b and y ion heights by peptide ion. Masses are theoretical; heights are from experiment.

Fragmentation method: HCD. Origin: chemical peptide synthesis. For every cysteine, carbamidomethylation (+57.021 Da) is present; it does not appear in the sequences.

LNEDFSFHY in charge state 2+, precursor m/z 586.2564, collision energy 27
1. 182.081|30 y1
2. 228.134|600 b2
3. 319.140|480 y2
4. 357.177|110 b3
5. 466.208|170 y3
6. 472.204|60 b4
7. 495.719|20 b8++
8. 529.714|50 y8++
9. 553.241|470 y4
10. 700.309|610 y5
11. 815.336|550 y6
12. 944.378|1000 y7
13. 990.432|10 b8
14. 1058.421|610 y8

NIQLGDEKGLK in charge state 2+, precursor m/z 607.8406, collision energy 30
1. 147.113|200 y1
2. 228.134|600 b2
3. 260.197|50 y2
4. 317.218|120 y3
5. 356.193|590 b3
6. 445.313|90 y4
7. 469.277|110 b4
8. 494.277|370 y9++
9. 550.819|260 y10++
10. 574.356|150 y5
11. 689.383|120 y6
12. 746.404|1000 y7
13. 859.488|970 y8
14. 955.484|30 b9
15. 987.547|930 y9
16. 1068.568|60 b10
17. 1100.631|20 y10

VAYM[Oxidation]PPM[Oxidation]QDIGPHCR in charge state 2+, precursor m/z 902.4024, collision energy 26
1. 334.176|200 b3
2. 481.212|270 b4
3. 569.261|40 y4
4. 578.264|40 b5
5. 613.774|10 y10++
6. 626.283|130 y5
7. 662.300|1000 y11++
8. 735.818|180 y12++
9. 739.367|100 y6
10. 817.350|170 y13++
11. 852.868|60 y14++
12. 854.394|40 y7
13. 982.452|20 y8
14. 1065.438|50 b9
15. 1178.522|40 b10
16. 1226.541|70 y10
17. 1323.593|440 y11